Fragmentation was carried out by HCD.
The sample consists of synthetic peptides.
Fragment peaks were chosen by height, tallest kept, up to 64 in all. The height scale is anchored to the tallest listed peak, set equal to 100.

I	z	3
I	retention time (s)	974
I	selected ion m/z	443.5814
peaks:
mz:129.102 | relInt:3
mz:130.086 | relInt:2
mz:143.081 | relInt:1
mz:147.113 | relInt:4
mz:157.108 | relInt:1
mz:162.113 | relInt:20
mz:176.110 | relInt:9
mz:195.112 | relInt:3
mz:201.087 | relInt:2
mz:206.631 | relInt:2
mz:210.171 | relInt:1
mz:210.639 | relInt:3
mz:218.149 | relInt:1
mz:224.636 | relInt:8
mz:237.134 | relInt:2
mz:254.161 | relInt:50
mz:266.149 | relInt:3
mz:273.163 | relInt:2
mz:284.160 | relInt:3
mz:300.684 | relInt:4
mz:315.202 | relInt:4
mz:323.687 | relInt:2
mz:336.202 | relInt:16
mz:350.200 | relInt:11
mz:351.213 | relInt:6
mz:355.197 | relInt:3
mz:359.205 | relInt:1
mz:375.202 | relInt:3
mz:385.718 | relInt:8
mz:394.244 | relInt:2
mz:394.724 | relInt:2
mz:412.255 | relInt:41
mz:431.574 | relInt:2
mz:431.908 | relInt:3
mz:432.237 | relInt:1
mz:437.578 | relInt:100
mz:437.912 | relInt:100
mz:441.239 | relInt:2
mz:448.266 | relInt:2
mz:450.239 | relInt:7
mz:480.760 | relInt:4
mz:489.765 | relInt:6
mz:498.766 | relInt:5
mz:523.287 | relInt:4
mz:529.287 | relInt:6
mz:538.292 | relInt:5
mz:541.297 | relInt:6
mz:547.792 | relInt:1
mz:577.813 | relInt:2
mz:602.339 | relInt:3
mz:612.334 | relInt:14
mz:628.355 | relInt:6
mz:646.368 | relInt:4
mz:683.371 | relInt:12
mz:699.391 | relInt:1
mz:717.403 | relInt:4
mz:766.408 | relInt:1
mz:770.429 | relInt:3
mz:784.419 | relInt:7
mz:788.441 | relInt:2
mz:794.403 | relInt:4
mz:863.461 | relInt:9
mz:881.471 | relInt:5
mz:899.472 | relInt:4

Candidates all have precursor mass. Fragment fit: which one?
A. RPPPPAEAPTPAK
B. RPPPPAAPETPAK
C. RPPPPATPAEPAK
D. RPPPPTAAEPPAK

Answer: D (RPPPPTAAEPPAK). Matched b and y ions: 14 for A, 14 for B, 17 for C and 25 for D.

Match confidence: 99%
Peak identities: y1-H2O+ 129.10 | y1-NH3+ 130.09 | internal-AA 143.08 | y1+ 147.11 | b3++ 176.11 | internal-PP 195.11 | internal-AE 201.09 | y4++ 206.63 | y2+ 218.15 | b4++ 224.64 | b2-NH3+ 237.13 | b2+ 254.16 | internal-PPA 266.15 | b5++ 273.16 | y3+ 315.20 | b6++ 323.69 | b7-H2O++ 350.20 | b3+ 351.21 | b7++ 359.21 | b8-H2O++ 385.72 | y4-H2O+ 394.24 | b8++ 394.72 | y4+ 412.26 | y9-H2O++ 432.24 | prec-H2O+++ 437.58 | prec-H2O+++ iso1 437.91 | y9++ 441.24 | b4+ 448.27 | b9-H2O++ 450.24 | y10-H2O++ 480.76 | y10++ 489.77 | b10-H2O++ 498.77 | y5-H2O+ 523.29 | y11-H2O++ 529.29 | y11++ 538.29 | y5+ 541.30 | y12-H2O++ 577.81 | y6+ 612.33 | b6-H2O+ 628.36 | b6+ 646.37 | y7+ 683.37 | b7-H2O+ 699.39 | b7+ 717.40 | y8-H2O+ 766.41 | b8-H2O+ 770.43 | y8+ 784.42 | b8+ 788.44 | y9-H2O+ 863.46 | y9+ 881.47 | b9-H2O+ 899.47